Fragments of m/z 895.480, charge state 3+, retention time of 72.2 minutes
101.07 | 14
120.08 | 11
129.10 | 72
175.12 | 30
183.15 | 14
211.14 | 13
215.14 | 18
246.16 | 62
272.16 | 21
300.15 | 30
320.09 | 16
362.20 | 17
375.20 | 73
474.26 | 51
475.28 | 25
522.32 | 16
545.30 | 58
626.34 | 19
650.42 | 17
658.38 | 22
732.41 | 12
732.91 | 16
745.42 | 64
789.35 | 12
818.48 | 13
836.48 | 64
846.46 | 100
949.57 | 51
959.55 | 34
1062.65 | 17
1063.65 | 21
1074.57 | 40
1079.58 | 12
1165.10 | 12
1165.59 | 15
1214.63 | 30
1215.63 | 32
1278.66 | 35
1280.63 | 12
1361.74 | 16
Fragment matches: 175.12 = y1, 246.16 = y2, 375.20 = y3, 474.26 = y4, 545.30 = y5, 658.38 = y6, 745.42 = y7, 846.46 = y8, 959.55 = y9, 1074.57 = y10, 300.15 = b3, 626.34 = b6, 362.20 = b7++, 836.48 = b8, 949.57 = b9, 475.28 = b9++, 1062.65 = b10, 732.41 = b14++, 1214.63 = y12-CH4SO, 818.48 = b8-H2O, 272.16 = a3, 183.15 = PI-CO internal, 211.14 = PI internal, 215.14 = LT internal, 320.09 = GM[Oxidation]D internal, 522.32 = PTPII internal, 101.07 = immonium Q, 732.91 = b14++ isotope, 1063.65 = b10 isotope, 1215.63 = y12-CH4SO isotope
Putative IDs:
1. [Formyl]-TAVKPTPIILTDQGM[Oxidation]DLTSLAVEAR	0.45
2. T[Formyl]AVKPTPIILTDQGM[Oxidation]DLTSLAVEAR	0.15
3. TAVKPT[Formyl]PIILTDQGM[Oxidation]DLTSLAVEAR	0.15
4. TAVK[Formyl]PTPIILTDQGM[Oxidation]DLTSLAVEAR	0.10
The fragments leave the site open.
Measured neutral mass: 2683.418 Da

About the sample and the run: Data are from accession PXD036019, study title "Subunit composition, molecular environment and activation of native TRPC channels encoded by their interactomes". Species listed for the study: Mus musculus and Rattus norvegicus. Sample conditions: material: brain plasma membrane-enriched fraction; genotype: TRPC1 knockout; treatment: affinity purification with anti-TRPC1 antibodies (1A+1B); extract: solubilised in ComplexioLyte CL-91. Enzymatic digestion was performed using trypsin.